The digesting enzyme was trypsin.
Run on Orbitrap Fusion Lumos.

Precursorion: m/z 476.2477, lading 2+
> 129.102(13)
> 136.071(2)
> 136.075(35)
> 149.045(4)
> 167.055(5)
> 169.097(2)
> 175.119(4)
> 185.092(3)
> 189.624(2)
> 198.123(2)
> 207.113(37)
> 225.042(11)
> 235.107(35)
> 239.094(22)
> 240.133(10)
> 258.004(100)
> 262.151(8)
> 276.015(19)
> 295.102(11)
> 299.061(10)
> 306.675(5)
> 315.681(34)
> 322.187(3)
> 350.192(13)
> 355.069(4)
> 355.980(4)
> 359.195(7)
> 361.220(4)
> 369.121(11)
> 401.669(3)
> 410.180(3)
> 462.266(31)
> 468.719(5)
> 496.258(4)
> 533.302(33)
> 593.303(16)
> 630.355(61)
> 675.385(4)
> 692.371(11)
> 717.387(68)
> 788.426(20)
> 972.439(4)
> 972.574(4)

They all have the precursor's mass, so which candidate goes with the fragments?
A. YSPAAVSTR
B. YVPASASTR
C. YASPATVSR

Option C.

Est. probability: 0.99
Identified fragments: immonium Y = 136.075, internal PA = 169.097, y1 = 175.119, internal SP = 185.092, a2 = 207.113, b2 = 235.107, y2 = 262.151, y6-H2O(2+) = 306.675, y6(2+) = 315.681, y7-H2O(2+) = 350.192, y7(2+) = 359.195, y3 = 361.220, y4 = 462.266, y5 = 533.302, y6 = 630.355, y7 = 717.387, y8 = 788.426